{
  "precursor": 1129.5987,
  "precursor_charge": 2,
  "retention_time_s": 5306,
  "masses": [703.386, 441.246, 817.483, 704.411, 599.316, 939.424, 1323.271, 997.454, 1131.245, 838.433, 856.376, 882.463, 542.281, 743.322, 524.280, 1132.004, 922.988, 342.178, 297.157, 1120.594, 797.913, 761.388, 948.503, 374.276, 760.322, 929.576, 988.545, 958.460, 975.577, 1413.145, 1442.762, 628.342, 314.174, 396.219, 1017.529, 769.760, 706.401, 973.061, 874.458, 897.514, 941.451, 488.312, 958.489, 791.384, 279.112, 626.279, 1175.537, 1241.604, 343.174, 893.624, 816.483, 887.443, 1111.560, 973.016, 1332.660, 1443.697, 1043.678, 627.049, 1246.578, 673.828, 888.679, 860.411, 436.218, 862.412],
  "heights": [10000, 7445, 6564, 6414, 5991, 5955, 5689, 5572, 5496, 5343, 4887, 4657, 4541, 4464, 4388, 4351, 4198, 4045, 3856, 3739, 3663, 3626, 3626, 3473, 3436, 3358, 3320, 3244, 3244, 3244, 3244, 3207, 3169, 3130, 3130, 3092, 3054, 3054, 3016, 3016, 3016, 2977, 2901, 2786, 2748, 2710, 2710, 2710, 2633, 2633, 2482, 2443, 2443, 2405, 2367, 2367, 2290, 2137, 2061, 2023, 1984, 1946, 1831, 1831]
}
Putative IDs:
1) AGNVVTGEMVEELILSGADIIK - moderate
Interpreted peaks:
mz,ion
488.31,y4
703.39,y7
816.48,y8
929.58,y9
342.18,b4
441.25,b5
599.32,b7
958.46,b10
524.28,b6-H2O
941.45,b10-NH3
1120.59,prec-H2O²⁺

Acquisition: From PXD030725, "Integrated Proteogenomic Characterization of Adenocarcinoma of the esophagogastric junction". Organism of origin: Homo sapiens. The sample: material: esophagogastric junction tissue. Protein cleavage by trypsin. Spectrometer: autoflex.